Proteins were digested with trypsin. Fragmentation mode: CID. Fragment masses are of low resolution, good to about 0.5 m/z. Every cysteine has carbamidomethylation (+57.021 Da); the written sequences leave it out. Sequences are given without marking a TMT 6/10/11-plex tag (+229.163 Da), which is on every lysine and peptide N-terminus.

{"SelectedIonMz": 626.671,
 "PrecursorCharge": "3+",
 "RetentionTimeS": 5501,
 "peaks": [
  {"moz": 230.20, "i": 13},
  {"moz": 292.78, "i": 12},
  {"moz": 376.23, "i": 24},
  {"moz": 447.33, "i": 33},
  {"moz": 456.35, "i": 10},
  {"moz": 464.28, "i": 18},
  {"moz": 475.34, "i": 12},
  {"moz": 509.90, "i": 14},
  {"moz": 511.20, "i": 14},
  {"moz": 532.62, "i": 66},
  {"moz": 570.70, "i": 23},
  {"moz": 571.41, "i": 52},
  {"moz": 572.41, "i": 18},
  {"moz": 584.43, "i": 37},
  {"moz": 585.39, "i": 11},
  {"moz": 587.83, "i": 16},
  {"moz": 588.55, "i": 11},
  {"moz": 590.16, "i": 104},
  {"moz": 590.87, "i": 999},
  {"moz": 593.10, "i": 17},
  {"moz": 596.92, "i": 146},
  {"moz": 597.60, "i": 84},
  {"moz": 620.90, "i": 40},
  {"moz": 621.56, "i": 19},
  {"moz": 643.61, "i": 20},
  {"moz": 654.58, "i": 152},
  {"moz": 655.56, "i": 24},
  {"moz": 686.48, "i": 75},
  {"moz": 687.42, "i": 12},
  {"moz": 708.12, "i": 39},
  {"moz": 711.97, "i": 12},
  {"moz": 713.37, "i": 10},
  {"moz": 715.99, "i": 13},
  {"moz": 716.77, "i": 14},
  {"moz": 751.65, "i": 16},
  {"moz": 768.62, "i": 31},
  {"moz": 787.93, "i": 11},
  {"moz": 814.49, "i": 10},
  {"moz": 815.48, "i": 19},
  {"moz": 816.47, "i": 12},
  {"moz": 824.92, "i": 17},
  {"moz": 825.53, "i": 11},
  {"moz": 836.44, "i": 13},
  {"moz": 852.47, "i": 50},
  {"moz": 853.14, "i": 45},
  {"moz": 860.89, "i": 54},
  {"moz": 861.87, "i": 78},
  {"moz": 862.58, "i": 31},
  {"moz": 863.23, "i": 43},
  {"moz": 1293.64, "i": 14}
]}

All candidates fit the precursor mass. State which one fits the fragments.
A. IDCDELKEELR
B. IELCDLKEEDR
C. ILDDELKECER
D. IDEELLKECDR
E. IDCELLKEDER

C, ILDDELKECER.

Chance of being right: 99%
Fragment annotation: 447.33 y(3)-NH3, 532.62 y(6) 2+, 571.41 b(3), 572.41 b(3) isotope, 596.92 y(7) 2+, 620.90 p-H2O 3+, 654.58 y(8) 2+, 686.48 b(4), 687.42 b(4) isotope, 708.12 b(8) 2+, 768.62 y(10) 2+, 852.47 b(10) 2+